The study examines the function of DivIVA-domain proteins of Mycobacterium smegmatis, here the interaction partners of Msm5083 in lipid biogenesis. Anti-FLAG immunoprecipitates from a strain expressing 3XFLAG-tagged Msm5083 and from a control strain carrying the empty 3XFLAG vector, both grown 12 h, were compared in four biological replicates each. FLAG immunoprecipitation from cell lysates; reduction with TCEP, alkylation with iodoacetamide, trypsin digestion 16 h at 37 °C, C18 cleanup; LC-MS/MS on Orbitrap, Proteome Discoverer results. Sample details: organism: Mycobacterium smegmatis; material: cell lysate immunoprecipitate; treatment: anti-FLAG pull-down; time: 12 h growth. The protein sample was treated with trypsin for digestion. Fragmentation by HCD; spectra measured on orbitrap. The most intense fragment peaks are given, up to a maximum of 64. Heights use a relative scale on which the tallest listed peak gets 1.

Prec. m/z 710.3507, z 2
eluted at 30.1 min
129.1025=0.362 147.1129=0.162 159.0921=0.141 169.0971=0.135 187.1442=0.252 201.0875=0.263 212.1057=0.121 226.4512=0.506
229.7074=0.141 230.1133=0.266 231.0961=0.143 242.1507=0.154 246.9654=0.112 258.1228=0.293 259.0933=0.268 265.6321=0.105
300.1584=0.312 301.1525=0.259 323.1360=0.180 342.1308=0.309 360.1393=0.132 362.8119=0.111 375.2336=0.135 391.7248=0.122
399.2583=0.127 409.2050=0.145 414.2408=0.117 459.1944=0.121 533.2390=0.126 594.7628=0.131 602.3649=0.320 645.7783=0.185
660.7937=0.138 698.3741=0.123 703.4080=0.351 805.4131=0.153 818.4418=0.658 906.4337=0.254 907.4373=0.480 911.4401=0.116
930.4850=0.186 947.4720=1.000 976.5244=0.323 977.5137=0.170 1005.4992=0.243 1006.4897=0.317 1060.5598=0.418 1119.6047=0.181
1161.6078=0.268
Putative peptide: EETLEDTGAVLSR - 99%
Modifications: none
Mass error: -1.4 ppm
Explained intensity: 37%
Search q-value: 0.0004
Order taken from the database: G8-V10, L11-R13
Annotated peaks:
  375.2336 y3
  602.3649 y6
  703.4080 y7
  818.4418 y8
  947.4720 y9
  1060.5598 y10
  1161.6078 y11
  259.0933 b2
  360.1393 b3
  342.1308 b3-H2O
  231.0961 a2
  230.1133 internal TGA